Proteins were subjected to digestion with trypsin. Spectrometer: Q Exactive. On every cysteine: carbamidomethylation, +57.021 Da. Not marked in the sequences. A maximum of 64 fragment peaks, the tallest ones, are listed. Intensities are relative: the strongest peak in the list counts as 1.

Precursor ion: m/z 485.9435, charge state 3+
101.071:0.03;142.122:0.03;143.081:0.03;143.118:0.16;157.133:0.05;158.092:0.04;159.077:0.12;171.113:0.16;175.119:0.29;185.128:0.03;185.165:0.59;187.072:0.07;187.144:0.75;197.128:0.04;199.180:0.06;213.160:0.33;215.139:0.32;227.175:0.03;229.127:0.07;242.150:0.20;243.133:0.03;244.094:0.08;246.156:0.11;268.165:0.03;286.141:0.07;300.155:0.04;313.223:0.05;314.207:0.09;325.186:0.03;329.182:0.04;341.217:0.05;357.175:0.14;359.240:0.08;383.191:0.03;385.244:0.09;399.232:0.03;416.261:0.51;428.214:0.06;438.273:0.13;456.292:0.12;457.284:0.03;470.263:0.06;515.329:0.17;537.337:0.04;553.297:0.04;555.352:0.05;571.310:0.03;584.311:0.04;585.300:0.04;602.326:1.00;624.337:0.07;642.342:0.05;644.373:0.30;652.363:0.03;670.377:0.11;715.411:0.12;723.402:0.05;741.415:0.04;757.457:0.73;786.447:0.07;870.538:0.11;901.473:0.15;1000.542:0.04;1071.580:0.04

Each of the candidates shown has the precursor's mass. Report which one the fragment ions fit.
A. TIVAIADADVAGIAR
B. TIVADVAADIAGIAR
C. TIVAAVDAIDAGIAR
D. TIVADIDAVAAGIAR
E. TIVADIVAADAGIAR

Answer: C

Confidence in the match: high
Annotated peaks: y6 = 602.326, a2 = 187.144, y4 = 416.261, b2 = 215.139, y1 = 175.119, VAA internal = 242.150, VA internal = 171.113, VA-CO internal = 143.118, y9 = 901.473, AAVD internal = 357.175, b5-H2O = 438.273, y7 = 715.411, DA-CO internal = 159.077, b7 = 670.377, y2 = 246.156, b3 = 314.207, b4 = 385.244, DAG internal = 244.094, y3 = 359.240, AVD internal = 286.141, DA internal = 187.072, y8 = 786.447, y2-NH3 = 229.127, b8-H2O = 723.402, b6 = 555.352, AI-CO internal = 157.133, VAAV internal = 341.217, b2-H2O = 197.128, b8 = 741.415, b6-H2O = 537.337, y6-H2O = 584.311, y1-NH3 = 158.092, DAI internal = 300.155, y6-NH3 = 585.300, y10 = 1000.542, y11 = 1071.580, AI internal = 185.128, y4-NH3 = 399.232, AA internal = 143.081, b7-H2O = 652.363
Apparently also in the isolation window: VLLENLLR/2 at m/z 485.31, with b2 = 213.160, y4 = 515.329, y5 = 644.373, y6 = 757.457, y7 = 870.538